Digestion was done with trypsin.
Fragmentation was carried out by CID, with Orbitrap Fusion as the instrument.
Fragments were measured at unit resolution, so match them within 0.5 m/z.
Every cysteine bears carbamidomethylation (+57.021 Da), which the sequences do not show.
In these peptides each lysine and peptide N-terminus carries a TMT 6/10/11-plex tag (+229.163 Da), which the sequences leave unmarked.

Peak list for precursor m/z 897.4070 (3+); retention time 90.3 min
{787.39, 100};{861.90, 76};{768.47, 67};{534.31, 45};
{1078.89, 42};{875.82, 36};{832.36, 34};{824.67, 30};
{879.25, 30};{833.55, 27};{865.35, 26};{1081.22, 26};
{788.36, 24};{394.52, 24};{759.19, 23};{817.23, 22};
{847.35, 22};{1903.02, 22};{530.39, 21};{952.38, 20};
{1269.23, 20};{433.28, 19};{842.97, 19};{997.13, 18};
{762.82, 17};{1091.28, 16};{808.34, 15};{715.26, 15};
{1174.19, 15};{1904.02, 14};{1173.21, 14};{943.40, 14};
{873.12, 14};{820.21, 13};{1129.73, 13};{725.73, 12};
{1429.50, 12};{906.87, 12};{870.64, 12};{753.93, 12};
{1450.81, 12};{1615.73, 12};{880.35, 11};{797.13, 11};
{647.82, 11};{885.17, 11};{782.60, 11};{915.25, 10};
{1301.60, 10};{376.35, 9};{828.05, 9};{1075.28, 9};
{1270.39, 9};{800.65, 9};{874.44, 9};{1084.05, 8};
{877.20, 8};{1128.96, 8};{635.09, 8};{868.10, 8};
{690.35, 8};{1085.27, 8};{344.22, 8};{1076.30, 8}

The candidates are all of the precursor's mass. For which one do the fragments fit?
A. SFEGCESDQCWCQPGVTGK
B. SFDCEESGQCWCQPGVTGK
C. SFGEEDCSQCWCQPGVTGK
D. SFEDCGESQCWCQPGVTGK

Selected: B, SFDCEESGQCWCQPGVTGK. The counts of b and y ions that match are 12 for A, 16 for B, 13 for C and 13 for D.

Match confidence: 99%
Marked peaks:
- 376.35: y(1)
- 433.28: y(2)
- 534.31: y(3)
- 690.35: y(5)
- 787.39: y(6)
- 394.52: y(6)^2+
- 915.25: y(7)
- 1075.28: y(8)
- 847.35: y(13)^2+
- 868.10: b(5)
- 635.09: b(9)^2+
- 1429.50: b(10)
- 715.26: b(10)^2+
- 1615.73: b(11)
- 808.34: b(11)^2+
- 952.38: b(13)^2+
- 1078.89: b(16)^2+
- 1129.73: b(17)^2+
- 879.25: b(12)-H2O^2+
- 943.40: b(13)-H2O^2+
- 788.36: y(6) isotope